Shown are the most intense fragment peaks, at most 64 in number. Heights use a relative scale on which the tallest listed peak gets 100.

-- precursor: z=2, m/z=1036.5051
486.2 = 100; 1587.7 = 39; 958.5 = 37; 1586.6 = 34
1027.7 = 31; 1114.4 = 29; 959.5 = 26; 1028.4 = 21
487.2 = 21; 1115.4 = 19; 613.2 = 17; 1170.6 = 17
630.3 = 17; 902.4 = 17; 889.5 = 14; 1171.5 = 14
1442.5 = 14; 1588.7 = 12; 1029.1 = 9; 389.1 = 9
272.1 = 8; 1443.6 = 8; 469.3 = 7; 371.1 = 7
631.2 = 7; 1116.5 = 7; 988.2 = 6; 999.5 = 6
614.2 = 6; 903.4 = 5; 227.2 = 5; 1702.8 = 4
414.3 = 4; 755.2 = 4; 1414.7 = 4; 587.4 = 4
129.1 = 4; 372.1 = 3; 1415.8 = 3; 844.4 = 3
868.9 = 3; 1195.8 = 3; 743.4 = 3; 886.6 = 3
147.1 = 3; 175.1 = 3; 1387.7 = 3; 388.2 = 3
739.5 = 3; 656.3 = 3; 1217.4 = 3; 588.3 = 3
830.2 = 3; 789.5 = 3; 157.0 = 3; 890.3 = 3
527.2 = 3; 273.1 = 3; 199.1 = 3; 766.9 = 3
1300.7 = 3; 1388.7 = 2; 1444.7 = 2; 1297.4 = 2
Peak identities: a1+ (129.1); b2+ (272.1); b3+ (371.1); b4-NH3+ (469.3); b4+ (486.2); b4+ iso1 (487.2); y6-NH3+ (613.2); y6-NH3+ iso1 (614.2); y6+ (630.3); y6+ iso1 (631.2); y7+ (743.4); b7-H2O+ (755.2); b8+ (902.4); b8+ iso1 (903.4); y9+ (958.5); y9+ iso1 (959.5); b9+ (999.5); p-H2O++ (1027.7); p-NH3++ (1028.4); b10+ (1114.4); b10+ iso1 (1115.4); y11+ (1170.6); y11+ iso1 (1171.5); a13+ (1414.7); b13+ (1442.5); b13+ iso1 (1443.6); y15+ (1586.6); y15+ iso1 (1587.7)
Ranked matches: {"RDVN(deam)TVSEPDSQIPPGFRG": "99%"}
Elemental formula: C88H138N26O32 | Matched intensity: 78% | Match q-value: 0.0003 | Residues the ladder does not order: R1-D2, T5-E8, S11-Q12, P14-G19

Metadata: Cleavage enzyme: trypsin. The mass spectrometer used was Orbitrap Fusion, with HCD as the fragmentation method. Low-resolution MS/MS; allow 0.5 m/z on fragment masses.